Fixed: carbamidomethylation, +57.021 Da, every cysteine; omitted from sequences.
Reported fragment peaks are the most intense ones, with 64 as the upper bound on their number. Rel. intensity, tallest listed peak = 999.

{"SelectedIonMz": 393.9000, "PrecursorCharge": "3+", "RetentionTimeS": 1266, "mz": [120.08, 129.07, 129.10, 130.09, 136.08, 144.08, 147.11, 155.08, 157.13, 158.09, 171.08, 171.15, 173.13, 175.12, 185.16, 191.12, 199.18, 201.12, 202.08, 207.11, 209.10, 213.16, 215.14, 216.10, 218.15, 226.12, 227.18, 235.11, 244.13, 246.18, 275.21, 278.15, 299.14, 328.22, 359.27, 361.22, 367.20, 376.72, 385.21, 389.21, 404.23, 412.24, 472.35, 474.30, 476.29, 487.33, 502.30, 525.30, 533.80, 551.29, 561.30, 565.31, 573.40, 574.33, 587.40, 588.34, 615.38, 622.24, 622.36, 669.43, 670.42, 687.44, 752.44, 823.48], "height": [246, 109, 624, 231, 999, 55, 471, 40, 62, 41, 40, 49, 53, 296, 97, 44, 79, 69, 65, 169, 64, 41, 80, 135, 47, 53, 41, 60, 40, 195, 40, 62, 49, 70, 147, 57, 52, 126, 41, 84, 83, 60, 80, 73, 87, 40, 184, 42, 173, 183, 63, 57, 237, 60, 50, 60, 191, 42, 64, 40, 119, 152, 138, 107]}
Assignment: IDKAHLLVDR - 0.99
Modified residues: none | Monoisotopic mass: 1178.6772 Da | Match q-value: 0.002 | Residues whose order the peaks leave open: V8-D9
Peak assignments: 175.12 [y1+], 389.21 [y3+], 502.30 [y4+], 615.38 [y5+], 752.44 [y6+], 376.72 [y6++], 823.48 [y7+], 412.24 [y7++], 476.29 [y8++], 533.80 [y9++], 565.31 [b5+], 158.09 [y1-NH3+], 201.12 [a2+]

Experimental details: Protease for the digest: trypsin. The mass spectrometer used was Q Exactive HF, with HCD as the fragmentation method.